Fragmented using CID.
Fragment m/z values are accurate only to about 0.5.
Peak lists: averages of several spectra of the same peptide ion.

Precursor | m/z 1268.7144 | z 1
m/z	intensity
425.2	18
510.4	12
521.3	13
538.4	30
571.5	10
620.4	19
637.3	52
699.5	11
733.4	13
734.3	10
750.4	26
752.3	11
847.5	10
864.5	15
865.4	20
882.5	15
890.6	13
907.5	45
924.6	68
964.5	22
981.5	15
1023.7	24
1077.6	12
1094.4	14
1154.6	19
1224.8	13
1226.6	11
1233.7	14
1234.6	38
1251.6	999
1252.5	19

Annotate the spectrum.
m/z 924.6: y8+
m/z 1023.7: y9+
m/z 1251.6: prec-NH3+

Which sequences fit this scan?
NMVPQQALVIR (0.99)

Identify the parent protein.
Sodium/potassium-transporting ATPase subunit alpha-1 (Atp1a1, P06685), residues 163 to 173; the same sequence is also encoded elsewhere (other genes: 2).

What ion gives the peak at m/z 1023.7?
The annotation at m/z 1023.7 is y9+, which stands for the last 9 residues (VPQQALVIR), charge 1+.

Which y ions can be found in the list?
y8 and y9.